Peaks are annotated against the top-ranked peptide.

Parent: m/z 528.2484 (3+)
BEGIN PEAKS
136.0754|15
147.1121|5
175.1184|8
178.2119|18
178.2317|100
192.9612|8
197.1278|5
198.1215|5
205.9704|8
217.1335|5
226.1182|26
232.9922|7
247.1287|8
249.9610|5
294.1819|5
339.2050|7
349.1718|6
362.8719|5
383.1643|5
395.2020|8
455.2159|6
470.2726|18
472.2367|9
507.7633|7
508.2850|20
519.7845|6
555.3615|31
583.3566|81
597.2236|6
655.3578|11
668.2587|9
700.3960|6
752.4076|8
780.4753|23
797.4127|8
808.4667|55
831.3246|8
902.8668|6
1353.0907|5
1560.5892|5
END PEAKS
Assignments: 136.0754 (imm(Y)), 175.1184 (y1), 395.2020 (y3), 508.2850 (y4), 597.2236 (b6), 655.3578 (y5), 668.2587 (b7), 752.4076 (y6), 831.3246 (b8)
Best candidate: GSDAHEAYPFLYGR
Confidence: 99%
Modified residues: none
Molecular formula: C72H99N19O22
Monoisotopic mass: 1581.7212 Da
Bond coverage: 7 of 13
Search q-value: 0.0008
Stretches of unproven order: G1-E6, Y12-G13

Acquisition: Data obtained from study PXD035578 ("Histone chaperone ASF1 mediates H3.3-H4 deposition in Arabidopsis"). Material from Arabidopsis thaliana was analysed. Protease: trypsin. Fragmentation was carried out by HCD.